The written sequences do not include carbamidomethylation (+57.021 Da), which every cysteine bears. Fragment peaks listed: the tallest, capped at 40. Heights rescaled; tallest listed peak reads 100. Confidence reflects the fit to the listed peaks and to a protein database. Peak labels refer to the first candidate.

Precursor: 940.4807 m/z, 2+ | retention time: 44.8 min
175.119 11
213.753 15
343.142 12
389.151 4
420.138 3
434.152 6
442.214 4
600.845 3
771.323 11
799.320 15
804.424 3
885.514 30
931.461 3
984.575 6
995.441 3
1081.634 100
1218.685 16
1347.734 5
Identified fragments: [(175.12, "y1 +R"), (885.51, "y8"), (984.58, "y9 +V"), (1081.63, "y10 +P"), (1218.69, "y11 +H"), (1347.73, "y12 +E"), (434.15, "b3 +LCC"), (799.32, "b6 +VEH"), (995.44, "b8 +PV"), (600.85, "y11-18^2"), (771.32, "a6"), (389.15, "internal CVE"), (420.14, "internal CCV")]
Sequence: LCCVEHPVPSQVIVSR (prob. 90%)
Mods: only the fixed ones | Formula: C80H134N24O24S2 | Precursor mass error: +1.3 ppm | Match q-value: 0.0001 | Protein: Piwi (DPMN_150059, A0A9D4J1P3) | Position in protein: 641-656 | Stretches of unproven order: L1-C3, P9-S15

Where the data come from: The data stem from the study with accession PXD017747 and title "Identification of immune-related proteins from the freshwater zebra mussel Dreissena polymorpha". The sample is from Dreissena polymorpha. Hemolymph centrifuged into hemocytes (Tri-reagent extraction) and plasma (acetone precipitation); short SDS-PAGE migration, single band, trypsin digestion; nanoLC C18 90 min gradient, Q Exactive HF data-dependent Top20, spectral counting. Proteolysis: trypsin. What were the spectra measured on? Q Exactive HF.